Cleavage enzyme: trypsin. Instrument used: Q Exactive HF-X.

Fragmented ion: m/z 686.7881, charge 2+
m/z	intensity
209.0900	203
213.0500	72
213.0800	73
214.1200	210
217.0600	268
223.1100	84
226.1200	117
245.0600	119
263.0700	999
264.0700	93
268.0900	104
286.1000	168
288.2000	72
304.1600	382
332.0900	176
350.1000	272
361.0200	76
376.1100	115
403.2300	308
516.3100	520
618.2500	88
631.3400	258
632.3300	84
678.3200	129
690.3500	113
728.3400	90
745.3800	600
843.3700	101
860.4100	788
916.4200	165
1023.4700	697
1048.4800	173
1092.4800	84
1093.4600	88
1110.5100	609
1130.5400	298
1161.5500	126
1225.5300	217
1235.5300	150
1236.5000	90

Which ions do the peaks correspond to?
y2 (304.16) | y3 (403.23) | y4 (516.31) | y5 (631.34) | y6 (745.38) | y7 (860.41) | y8 (1023.47) | y9 (1110.51) | y10 (1225.53) | b2 (263.07) | b3 (350.10) | y7-NH3 (843.37) | y9-H2O (1092.48) | y9-NH3 (1093.46) | b2-H2O (245.06) | b3-CH4SO (286.10) | b3-H2O (332.09)

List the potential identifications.
M[Oxidation]DSYDNDLVER
Conf.: 99%